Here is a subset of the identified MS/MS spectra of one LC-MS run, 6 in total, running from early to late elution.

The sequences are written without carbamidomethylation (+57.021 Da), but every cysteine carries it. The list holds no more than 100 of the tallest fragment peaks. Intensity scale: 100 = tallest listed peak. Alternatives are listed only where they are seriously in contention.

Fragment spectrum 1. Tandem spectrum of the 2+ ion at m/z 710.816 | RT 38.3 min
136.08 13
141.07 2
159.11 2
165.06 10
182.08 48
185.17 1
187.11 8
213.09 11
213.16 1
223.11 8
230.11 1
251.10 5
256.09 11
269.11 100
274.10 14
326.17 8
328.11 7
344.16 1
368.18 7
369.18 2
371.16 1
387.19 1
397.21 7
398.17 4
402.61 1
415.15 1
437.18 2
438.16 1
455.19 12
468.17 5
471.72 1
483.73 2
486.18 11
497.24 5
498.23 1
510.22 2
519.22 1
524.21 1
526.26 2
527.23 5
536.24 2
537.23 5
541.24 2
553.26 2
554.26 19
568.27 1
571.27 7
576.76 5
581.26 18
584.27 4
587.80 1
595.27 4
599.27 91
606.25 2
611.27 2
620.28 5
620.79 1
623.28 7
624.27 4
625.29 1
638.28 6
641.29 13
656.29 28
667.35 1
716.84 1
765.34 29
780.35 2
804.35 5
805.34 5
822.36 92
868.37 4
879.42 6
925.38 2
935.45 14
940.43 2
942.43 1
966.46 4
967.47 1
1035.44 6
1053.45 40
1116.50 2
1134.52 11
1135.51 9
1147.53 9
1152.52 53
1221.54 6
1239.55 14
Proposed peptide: ASDPDLGPN(+0.98)GQVSY [0.99]
Share of listed intensity explained: 81%; Backbone bonds with an ion: 9 of 13; Organism: Homo sapiens; Observed mass: 1419.617 Da
Explained peaks: 136.08: imm(Y), 141.07: b2-H2O, 159.11: internal VS-CO, 182.08: y1, 187.11: internal VS, 213.09: internal DP, 251.10: y2-H2O, 256.09: b3-H2O, 269.11: y2, 274.10: b3, 326.17: internal PDL, 328.11: internal DPD, 368.18: y3, 371.16: b4, 398.17: internal PN(+0.98)GQ, 415.15: internal SDPD, 468.17: b5-H2O, 486.18: b5, 497.24: internal PN(+0.98)GQV, 553.26: y5, 571.27: a6, 581.26: b6-H2O, 584.27: internal PN(+0.98)GQVS, 595.27: internal PDLGPN(+0.98), 599.27: b6, 638.28: b7-H2O, 656.29: b7, 765.34: y7, 804.35: y8-H2O, 805.34: y8-NH3, 822.36: y8, 868.37: b9, 935.45: y9, 1035.44: b11-H2O, 1053.45: b11, 1134.52: b12-H2O, 1147.53: y11, 1152.52: b12, 1221.54: b13-H2O, 1239.55: b13

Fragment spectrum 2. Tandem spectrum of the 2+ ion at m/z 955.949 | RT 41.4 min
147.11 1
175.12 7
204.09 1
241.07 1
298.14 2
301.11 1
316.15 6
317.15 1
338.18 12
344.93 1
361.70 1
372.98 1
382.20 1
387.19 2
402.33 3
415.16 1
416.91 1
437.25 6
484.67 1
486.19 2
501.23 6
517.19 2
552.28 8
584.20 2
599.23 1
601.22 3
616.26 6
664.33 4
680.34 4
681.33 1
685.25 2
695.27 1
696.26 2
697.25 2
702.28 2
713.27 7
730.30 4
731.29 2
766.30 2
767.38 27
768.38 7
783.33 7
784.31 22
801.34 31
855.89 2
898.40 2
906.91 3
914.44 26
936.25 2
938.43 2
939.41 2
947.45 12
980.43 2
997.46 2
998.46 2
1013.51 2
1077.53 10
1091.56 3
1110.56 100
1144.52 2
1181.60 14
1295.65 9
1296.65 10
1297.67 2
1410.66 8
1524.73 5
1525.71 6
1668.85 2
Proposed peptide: VTDANDNAPVFSQDVYR [0.99]
Share of listed intensity explained: 76%; Backbone bonds with an ion: 15 of 16; Organism: Homo sapiens; Observed mass: 1909.883 Da
Explained peaks: 175.12: y1, 298.14: b3-H2O, 301.11: internal DAN, 316.15: b3, 338.18: y2, 387.19: b4, 415.16: internal ANDN, 437.25: y3, 501.23: b5, 552.28: y4, 599.23: b6-NH3, 616.26: b6, 680.34: y5, 713.27: b7-NH3, 730.30: b7, 783.33: b8-H2O, 784.31: b8-NH3, 801.34: b8, 855.89: y15++, 898.40: b9, 914.44: y7, 947.45: prec-NH3++, 980.43: b10-NH3, 997.46: b10, 998.46: b10 iso1, 1013.51: y8, 1110.56: y9, 1144.52: b11, 1181.60: y10, 1295.65: y11, 1296.65: y11 iso1, 1410.66: y12, 1524.73: y13

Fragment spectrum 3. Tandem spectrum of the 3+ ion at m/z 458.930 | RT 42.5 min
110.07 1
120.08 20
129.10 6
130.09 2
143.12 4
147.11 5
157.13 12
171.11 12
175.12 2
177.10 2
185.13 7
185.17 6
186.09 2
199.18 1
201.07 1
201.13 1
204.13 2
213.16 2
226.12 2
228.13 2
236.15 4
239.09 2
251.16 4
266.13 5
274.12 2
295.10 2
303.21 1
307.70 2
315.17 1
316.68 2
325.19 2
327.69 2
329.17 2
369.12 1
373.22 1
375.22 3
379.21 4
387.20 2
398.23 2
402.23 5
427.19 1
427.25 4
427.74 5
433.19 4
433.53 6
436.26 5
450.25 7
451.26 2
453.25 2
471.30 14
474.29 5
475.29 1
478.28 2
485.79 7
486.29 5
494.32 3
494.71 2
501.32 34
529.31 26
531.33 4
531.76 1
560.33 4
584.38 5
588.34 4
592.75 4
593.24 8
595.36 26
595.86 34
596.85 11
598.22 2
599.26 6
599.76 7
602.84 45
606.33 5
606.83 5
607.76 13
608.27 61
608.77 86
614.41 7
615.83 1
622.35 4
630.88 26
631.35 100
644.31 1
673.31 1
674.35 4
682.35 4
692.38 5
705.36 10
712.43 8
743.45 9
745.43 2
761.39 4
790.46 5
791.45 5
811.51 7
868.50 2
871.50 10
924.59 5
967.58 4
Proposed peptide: LGFSVQELPTRK [0.99]
Share of listed intensity explained: 40%; Backbone bonds with an ion: 9 of 11; Observed mass: 1373.768 Da
Explained peaks: 120.08: imm(F), 129.10: y1-H2O, 130.09: y1-NH3, 143.12: a2, 147.11: y1, 171.11: b2, 251.16: y4++, 307.70: y5++, 315.17: internal SVQ, 387.20: b4-H2O, 402.23: y10+++, 427.25: y7-H2O++, 427.74: y7-NH3++, 436.26: y7++, 453.25: prec-NH3+++, 485.79: y8++, 501.32: y4, 529.31: y9++, 602.84: y10++, 606.33: b11-NH3++, 606.83: b11-NH3++ iso1, 614.41: y5, 622.35: y11-H2O++, 631.35: y11++, 743.45: y6, 761.39: b7, 871.50: y7

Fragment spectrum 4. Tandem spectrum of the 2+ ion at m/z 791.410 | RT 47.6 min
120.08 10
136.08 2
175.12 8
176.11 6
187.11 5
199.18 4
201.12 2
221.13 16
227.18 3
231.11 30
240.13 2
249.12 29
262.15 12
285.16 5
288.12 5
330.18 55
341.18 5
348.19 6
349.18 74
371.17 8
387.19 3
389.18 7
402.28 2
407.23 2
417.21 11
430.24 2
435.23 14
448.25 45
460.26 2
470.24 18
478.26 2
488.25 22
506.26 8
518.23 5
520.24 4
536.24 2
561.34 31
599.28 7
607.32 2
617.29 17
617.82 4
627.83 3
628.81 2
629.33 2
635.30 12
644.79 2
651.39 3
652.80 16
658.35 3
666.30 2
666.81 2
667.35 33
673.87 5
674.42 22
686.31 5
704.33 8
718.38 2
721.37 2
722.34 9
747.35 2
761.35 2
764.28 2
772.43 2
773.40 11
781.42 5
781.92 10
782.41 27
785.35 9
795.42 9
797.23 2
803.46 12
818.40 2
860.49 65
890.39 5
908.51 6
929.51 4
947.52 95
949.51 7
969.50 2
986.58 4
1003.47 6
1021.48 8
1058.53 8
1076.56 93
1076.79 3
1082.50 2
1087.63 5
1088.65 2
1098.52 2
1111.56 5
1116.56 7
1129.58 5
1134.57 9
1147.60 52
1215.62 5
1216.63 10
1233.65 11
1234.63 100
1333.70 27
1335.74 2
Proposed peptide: FTVSAESGELLVSSR [0.99]
Share of listed intensity explained: 81%; Backbone bonds with an ion: 13 of 14; Observed mass: 1580.805 Da
Explained peaks: 120.08: imm(F), 175.12: y1, 187.11: internal VS, 199.18: internal LL-CO, 201.12: internal TV, 221.13: a2, 227.18: internal LL, 231.11: b2-H2O, 249.12: b2, 262.15: y2, 288.12: internal SAE, 330.18: b3-H2O, 348.19: b3, 349.18: y3, 387.19: internal VSAE, 417.21: b4-H2O, 430.24: y4-H2O, 435.23: b4, 448.25: y4, 478.26: a5, 488.25: b5-H2O, 506.26: b5, 561.34: y5, 617.29: b6-H2O, 617.82: y12++, 635.30: b6, 658.35: y13-H2O++, 667.35: y13++, 674.42: y6, 704.33: b7-H2O, 722.34: b7, 761.35: b8-H2O, 782.41: prec-H2O++, 803.46: y7, 860.49: y8, 890.39: b9-H2O, 929.51: y9-H2O, 947.52: y9, 1003.47: b10-H2O, 1021.48: b10, 1076.56: y10, 1116.56: b11-H2O, 1129.58: y11-H2O, 1134.57: b11, 1147.60: y11, 1215.62: b12-H2O, 1216.63: y12-H2O, 1234.63: y12, 1333.70: y13

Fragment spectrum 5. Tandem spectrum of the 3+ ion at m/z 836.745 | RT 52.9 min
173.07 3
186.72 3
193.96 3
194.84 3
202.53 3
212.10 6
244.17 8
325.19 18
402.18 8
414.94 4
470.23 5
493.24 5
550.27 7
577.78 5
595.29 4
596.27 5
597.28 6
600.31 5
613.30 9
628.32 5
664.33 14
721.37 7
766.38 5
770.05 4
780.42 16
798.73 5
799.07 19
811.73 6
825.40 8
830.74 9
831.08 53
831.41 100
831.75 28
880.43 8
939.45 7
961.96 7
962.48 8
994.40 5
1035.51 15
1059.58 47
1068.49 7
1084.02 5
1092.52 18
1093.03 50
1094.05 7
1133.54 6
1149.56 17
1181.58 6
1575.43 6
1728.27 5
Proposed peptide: NPLNFYHVNVEIEDINDHTPK [0.99]
Share of listed intensity explained: 50%; Backbone bonds with an ion: 11 of 20; Observed mass: 2507.213 Da
Explained peaks: 212.10: b2, 244.17: y2, 325.19: b3, 470.23: y8++, 550.27: b9++, 664.33: b11++, 766.38: y19+++, 798.73: y20+++, 830.74: prec-H2O+++, 831.08: prec-NH3+++, 831.41: prec-NH3+++ iso1, 880.43: y15++, 939.45: y8, 961.96: y16++, 1035.51: y17++, 1068.49: y9, 1084.02: y18-NH3++, 1092.52: y18++, 1181.58: y10

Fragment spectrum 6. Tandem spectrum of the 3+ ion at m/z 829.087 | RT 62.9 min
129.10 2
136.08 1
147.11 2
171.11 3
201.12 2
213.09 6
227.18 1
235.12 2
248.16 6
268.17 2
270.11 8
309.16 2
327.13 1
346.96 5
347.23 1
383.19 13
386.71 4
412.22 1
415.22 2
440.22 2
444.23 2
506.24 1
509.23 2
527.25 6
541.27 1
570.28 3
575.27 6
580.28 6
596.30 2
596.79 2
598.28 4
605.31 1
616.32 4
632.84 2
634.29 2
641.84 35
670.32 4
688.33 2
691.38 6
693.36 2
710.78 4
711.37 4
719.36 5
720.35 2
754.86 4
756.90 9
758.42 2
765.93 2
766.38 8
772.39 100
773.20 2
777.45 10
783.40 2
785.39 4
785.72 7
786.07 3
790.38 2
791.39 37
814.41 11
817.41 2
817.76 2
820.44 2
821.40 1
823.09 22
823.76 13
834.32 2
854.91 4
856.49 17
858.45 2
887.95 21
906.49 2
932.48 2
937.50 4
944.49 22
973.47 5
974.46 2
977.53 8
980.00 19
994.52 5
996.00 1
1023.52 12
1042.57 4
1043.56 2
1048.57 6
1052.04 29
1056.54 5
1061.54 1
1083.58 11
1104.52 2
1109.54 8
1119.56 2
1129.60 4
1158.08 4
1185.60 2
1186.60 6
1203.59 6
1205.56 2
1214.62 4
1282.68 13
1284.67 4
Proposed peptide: LGPDGSALFDMVPHAAEPGYLVTK [0.99]
Share of listed intensity explained: 73%; Backbone bonds with an ion: 19 of 23; Organism: Homo sapiens; Observed mass: 2484.239 Da
Explained peaks: 129.10: y1-H2O, 136.08: imm(Y), 147.11: y1, 171.11: b2, 201.12: internal VT, 213.09: internal PD, 235.12: internal PH, 248.16: y2, 268.17: b3, 270.11: internal GPD, 327.13: internal GPDG, 347.23: y3, 383.19: b4, 412.22: a5, 440.22: b5, 506.24: internal PHAAE, 509.23: b6-H2O, 527.25: b6, 541.27: internal PDGSAL, 580.28: b7-H2O, 598.28: b7, 632.84: y12-H2O++, 641.84: y12++, 691.38: y13++, 693.36: b8-H2O, 711.37: b8, 719.36: b14++, 754.86: b15++, 756.90: y14++, 772.39: y22+++, 777.45: y7, 790.38: b16++, 791.39: y23+++, 814.41: y15++, 823.09: prec-H2O+++, 854.91: b17++, 887.95: y16++, 906.49: y8, 944.49: y17++, 973.47: b10, 977.53: y9, 980.00: y18++, 1023.52: y19++, 1048.57: y10, 1052.04: y20++, 1109.54: y21++, 1119.56: b22++, 1158.08: y22++, 1203.59: b12, 1282.68: y12

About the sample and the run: Sample organism: Homo sapiens. MS/MS fragmentation: HCD.